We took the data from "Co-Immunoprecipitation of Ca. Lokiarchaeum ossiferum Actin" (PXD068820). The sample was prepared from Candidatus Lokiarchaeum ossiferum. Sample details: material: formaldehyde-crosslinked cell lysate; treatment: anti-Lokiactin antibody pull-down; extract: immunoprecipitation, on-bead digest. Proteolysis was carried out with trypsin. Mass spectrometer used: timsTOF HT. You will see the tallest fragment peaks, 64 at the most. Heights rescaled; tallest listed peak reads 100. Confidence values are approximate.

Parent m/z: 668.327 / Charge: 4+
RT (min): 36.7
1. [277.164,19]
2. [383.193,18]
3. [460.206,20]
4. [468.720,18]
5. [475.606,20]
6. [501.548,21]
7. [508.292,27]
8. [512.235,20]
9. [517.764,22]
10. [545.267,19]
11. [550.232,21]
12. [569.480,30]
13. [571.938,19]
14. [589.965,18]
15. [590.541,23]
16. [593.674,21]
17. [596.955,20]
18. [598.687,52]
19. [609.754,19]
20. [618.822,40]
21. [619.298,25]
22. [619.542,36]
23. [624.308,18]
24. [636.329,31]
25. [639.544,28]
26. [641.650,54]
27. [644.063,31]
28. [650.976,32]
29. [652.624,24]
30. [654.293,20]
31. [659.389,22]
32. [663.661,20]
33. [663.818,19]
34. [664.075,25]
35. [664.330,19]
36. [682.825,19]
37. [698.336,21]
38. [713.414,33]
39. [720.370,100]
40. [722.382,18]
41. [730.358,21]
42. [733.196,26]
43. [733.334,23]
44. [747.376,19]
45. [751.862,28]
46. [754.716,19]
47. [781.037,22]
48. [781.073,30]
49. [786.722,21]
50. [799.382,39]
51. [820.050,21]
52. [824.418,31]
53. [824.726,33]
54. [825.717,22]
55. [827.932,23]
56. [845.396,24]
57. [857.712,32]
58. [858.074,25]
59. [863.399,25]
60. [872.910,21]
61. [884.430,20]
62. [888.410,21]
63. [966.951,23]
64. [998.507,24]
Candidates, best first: {"VVDHNYASHTYFKPAGYPDGIYR": 0.90}
Modifications: none
Calculated mass: 2669.2663 Da
Intensity explained: 27%
Bonds covered: 6 of 22
Precursor neutral mass: 2669.279 Da
What each peak is:
mz,ion
383.19,int PDGI
508.29,y4
512.24,b9^2
618.82,y11^2
650.98,b17^3
663.82,precursor-H2O^4
664.08,precursor-NH3^4
664.33,precursor-NH3^4+i
720.37,y6
799.38,b7
824.42,y14^2
824.73,y21^3
884.43,y15-NH3^2
966.95,b17-H2O^2